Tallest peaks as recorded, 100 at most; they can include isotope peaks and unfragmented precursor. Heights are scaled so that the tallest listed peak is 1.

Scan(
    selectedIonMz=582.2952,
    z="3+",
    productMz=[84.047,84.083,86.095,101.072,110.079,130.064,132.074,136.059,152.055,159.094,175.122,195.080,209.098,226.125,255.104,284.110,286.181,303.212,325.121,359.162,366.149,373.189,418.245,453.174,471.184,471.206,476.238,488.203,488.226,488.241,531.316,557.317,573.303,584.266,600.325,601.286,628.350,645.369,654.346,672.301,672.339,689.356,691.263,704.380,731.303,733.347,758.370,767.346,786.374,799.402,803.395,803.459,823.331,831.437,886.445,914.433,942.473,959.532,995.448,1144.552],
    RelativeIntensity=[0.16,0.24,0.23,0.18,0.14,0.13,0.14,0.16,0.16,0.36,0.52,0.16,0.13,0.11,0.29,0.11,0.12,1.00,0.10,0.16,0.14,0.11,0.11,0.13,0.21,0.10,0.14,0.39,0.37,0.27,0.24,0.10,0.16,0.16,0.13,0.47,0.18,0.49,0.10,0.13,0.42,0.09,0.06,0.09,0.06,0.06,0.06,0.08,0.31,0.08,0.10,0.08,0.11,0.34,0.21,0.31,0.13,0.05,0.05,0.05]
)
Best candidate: DRSEIANQWNLDKR (99%)
PTMs: none
Matched intensity: 58%
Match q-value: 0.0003
Protein's organism: Bacillus subtilis
Precursor neutral mass: 1743.864 Da
Stretches of unproven order: D1-S3
Ions assigned: 86.095 = immonium L/I, 101.072 = immonium Q, 159.094 = immonium W, 175.122 = y1, 255.104 = b2-NH3, 286.181 = y2-NH3, 303.212 = y2, 359.162 = b3, 418.245 = y3, 471.184 = b4-NH3, 488.203 = b4, 531.316 = y4, 584.266 = b5-NH3, 601.286 = b5, 628.350 = y5-NH3, 645.369 = y5, 672.339 = b6, 786.374 = b7, 831.437 = y6, 914.433 = b8, 942.473 = y7-NH3

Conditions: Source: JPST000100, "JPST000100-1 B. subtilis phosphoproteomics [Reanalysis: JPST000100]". Biological source: Bacillus subtilis. The sample: extract: phosphopeptide enrichment. The enzyme used for digestion was trypsin. What were the spectra measured on? TripleTOF 5600.